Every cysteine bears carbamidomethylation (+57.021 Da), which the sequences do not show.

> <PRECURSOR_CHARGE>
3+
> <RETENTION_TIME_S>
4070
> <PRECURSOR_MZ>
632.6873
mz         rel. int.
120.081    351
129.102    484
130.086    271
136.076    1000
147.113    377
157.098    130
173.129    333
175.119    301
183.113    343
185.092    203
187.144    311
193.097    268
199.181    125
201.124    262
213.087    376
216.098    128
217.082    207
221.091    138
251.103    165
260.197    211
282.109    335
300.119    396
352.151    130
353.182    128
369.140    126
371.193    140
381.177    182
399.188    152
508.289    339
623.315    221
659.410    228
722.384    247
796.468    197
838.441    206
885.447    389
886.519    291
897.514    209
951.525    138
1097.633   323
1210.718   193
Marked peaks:
- 147.11: y1 +K
- 260.20: y2 +I
- 187.14: y3²⁺ +I
- 659.41: y6 +TGQ
- 796.47: y7 +H
- 897.51: y8 +T
- 1097.63: y10 +SL
- 1210.72: y11 +I
- 201.12: b2 +IS
- 129.10: y1-H2O
- 130.09: y1-NH3
- 183.11: b2-H2O
- 173.13: a2
- 282.11: internal SPD-H2O
- 300.12: internal SPD
- 399.19: internal PDSV
First choice: ISSPDSVISLTHTGQIIK, almost certain
Elemental formula: C83H142N22O28; Calculated mass: 1895.0364 Da; Precursor error: +1.9 ppm; Matched intensity: 44%; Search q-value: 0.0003; Protein: Glycosyl hydrolase, family 57 (TDE_1395, Q73MW1); Observed mass: 1895.040 Da

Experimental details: The material is from Treponema denticola ATCC 35405. Label-free proteomics of Treponema denticola outer membrane vesicles and cellular fractions to localise outer membrane proteins and lipoproteins. Whole cell samples are compared with other fractions across replicates. Experimental condition: strain: ATCC 35405. Digestion: trypsin. Acquisition details: instrument Q Exactive, fragmentation HCD.